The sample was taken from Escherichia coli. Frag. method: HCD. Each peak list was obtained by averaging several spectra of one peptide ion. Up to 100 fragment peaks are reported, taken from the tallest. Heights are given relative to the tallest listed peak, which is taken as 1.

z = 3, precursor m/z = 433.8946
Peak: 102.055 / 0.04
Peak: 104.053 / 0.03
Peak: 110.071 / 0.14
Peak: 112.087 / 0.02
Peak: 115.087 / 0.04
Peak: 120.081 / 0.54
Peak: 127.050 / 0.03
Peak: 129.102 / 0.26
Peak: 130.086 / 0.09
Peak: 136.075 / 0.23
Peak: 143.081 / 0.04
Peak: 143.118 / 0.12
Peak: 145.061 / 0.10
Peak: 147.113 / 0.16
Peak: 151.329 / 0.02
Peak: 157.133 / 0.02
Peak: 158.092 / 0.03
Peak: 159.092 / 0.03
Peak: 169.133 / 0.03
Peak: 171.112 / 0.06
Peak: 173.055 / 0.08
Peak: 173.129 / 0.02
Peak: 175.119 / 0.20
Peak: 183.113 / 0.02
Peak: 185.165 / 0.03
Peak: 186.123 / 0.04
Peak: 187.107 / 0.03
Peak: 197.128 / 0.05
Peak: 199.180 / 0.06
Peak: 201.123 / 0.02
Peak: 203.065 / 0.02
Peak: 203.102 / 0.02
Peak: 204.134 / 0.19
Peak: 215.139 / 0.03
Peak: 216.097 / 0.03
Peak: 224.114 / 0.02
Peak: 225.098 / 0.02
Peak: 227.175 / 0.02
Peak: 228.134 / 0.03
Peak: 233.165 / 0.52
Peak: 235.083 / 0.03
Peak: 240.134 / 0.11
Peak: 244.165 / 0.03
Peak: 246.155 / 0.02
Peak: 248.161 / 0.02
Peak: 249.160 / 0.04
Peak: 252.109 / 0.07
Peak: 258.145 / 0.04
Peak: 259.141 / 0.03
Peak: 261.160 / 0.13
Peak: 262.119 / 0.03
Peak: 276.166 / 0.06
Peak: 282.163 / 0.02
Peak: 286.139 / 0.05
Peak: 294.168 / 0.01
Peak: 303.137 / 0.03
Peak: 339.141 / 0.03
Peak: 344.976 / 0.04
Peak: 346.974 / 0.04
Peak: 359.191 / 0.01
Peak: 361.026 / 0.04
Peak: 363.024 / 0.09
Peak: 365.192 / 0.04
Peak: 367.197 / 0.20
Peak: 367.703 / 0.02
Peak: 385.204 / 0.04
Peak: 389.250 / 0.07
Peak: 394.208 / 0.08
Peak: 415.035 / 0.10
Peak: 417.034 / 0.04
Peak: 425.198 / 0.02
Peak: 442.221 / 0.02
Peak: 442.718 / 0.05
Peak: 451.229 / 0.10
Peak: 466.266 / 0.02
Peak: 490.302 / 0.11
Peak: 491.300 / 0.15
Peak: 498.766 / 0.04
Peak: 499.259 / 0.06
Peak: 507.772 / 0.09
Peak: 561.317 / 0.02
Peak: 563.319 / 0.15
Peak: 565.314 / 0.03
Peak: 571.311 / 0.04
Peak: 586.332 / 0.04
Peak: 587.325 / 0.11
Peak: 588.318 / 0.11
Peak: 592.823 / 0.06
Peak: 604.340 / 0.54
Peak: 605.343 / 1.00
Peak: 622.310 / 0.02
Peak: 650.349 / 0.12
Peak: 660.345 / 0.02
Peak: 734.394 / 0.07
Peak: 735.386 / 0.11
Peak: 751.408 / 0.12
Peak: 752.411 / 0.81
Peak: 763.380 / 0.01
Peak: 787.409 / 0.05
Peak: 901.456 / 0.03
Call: N[Deamidated]GLINHSPVYGK
ID confidence: almost certain
Modifications: deamidation on N1
Calculated monoisotopic mass: 1298.6619 Da
Intensity explained: 27%
Backbone bonds with an ion: 10 of 11
From protein: Uncharacterized protein YjgR (yjgR, P39342)
Location: 396-407
Species: Escherichia coli
Order not shown by the fragments: H6-S7
Peak identities: 147.113 y(1) | 204.134 y(2) | 367.197 y(3) | 466.266 y(4) | 563.319 y(5) | 282.163 y(5)^2+ | 787.409 y(7) | 394.208 y(7)^2+ | 901.456 y(8) | 451.229 y(8)^2+ | 507.772 y(9)^2+ | 592.823 y(11)^2+ | 173.055 b(2) | 286.139 b(3) | 129.102 y(1)-H2O | 130.086 y(1)-NH3 | 186.123 y(2)-H2O | 187.107 y(2)-NH3 | 385.204 y(7)-H2O^2+ | 442.221 y(8)-H2O^2+ | 442.718 y(8)-NH3^2+ | 498.766 y(9)-H2O^2+ | 499.259 y(9)-NH3^2+ | 145.061 a(2) | 258.145 a(3) | 339.141 int. NHS | 365.192 int. INH | 110.071 H immonium | 136.075 Y immonium